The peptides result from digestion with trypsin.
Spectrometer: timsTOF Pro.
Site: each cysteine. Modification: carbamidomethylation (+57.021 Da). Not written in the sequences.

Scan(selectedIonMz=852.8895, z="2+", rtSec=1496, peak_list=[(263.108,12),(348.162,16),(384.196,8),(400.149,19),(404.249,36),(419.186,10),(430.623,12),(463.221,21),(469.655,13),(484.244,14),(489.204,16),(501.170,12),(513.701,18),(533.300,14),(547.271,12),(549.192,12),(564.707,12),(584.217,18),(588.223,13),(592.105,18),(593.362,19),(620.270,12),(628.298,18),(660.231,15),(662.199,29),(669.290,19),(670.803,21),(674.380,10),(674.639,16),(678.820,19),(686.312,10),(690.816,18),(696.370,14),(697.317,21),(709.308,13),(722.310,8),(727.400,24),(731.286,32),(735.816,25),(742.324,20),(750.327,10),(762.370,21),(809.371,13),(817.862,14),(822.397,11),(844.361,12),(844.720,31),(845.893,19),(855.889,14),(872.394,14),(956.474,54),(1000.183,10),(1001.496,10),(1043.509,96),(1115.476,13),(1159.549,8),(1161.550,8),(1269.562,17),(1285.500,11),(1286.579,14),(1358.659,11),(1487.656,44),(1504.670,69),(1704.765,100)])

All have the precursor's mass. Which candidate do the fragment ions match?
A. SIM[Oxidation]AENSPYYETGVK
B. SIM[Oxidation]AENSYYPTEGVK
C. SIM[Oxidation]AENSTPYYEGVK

A = SIM[Oxidation]AENSPYYETGVK. b and y ions that find a matching peak: 9 for A, 7 for B and 6 for C.

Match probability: 0.99
Annotation:
1043.509 y9
1504.670 y13
956.474 y8
1487.656 y13-NH3
404.249 y4
670.803 y12-NH3 2+
1269.562 y11-NH3
348.162 b3
484.244 b5-CH4SO
533.300 y5
1286.579 y11
696.370 y6
809.371 y14 2+